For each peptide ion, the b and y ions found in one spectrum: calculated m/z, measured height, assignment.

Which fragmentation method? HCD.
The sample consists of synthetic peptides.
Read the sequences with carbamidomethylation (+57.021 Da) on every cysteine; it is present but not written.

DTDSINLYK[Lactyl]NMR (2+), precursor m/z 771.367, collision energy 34
175.119   24 "y1"; 217.082   25 "b2"; 306.159   7 "y2"; 332.109   11 "b3"; 419.141   21 "b4"
420.202   16 "y3"; 620.318   27 "y4"; 646.268   2 "b6"; 759.352   5 "b7"; 783.382   62 "y5"
896.466   28 "y6"; 1010.509   100 "y7"; 1123.593   23 "y8"; 1210.625   15 "y9"; 1325.652   11 "y10"

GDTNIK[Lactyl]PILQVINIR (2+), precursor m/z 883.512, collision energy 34
173.056   1 "b2"; 175.119   5 "y1"; 274.103   2 "b3"; 288.203   1 "y2"; 388.146   5 "b4"
402.246   3 "y3"; 456.245   1 "b8 2+"; 501.230   7 "b5"; 515.330   2 "y4"; 533.343   2 "y9 2+"
614.398   3 "y5"; 633.401   2 "y10 2+"; 701.346   5 "b6"; 742.457   6 "y6"; 855.541   7 "y7"
968.625   3 "y8"; 1065.678   100 "y9"; 1265.794   28 "y10"; 1378.878   3 "y11"

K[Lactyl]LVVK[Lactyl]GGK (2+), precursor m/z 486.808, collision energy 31
147.113   14 "y1"; 204.134   8 "y2"; 261.156   24 "y3"; 314.207   27 "b2"; 386.750   1 "y7 2+"
413.276   24 "b3"; 461.272   32 "y4"; 512.344   4 "b4"; 560.340   37 "y5"; 659.409   100 "y6"
712.460   2 "b5"; 772.493   21 "y7"

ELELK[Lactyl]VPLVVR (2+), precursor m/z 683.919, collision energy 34
175.119   9 "y1"; 243.134   18 "b2"; 274.187   4 "y2"; 292.200   2 "y5 2+"; 372.177   12 "b3"
373.256   3 "y3"; 485.261   2 "b4"; 486.340   2 "y4"; 498.334   1 "y8 2+"; 583.393   100 "y5"
682.461   61 "y6"; 685.377   3 "b5"; 882.577   54 "y7"; 995.661   32 "y8"; 1124.704   22 "y9"

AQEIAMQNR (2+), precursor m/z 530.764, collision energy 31
175.119   100 "y1"; 200.103   56 "b2"; 289.162   8 "y2"; 329.146   32 "b3"; 417.220   5 "y3"
495.245   2 "y8 2+"; 513.267   22 "b5"; 548.261   14 "y4"; 619.298   52 "y5"; 644.307   1 "b6"
732.382   40 "y6"; 772.366   1 "b7"; 861.425   58 "y7"

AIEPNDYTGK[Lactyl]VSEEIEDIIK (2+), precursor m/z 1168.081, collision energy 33
147.113   79 "y1"; 185.128   87 "b2"; 260.197   71 "y2"; 314.171   20 "b3"; 373.281   43 "y3"
488.308   54 "y4"; 617.350   41 "y5"; 730.435   24 "y6"; 803.357   28 "b7"; 803.368   28 "b14 2+"
859.477   19 "y7"; 988.520   33 "y8"; 1038.486   70 "b18 2+"; 1075.552   100 "y9"; 1174.620   58 "y10"
1431.758   56 "y12"; 1532.805   19 "y13"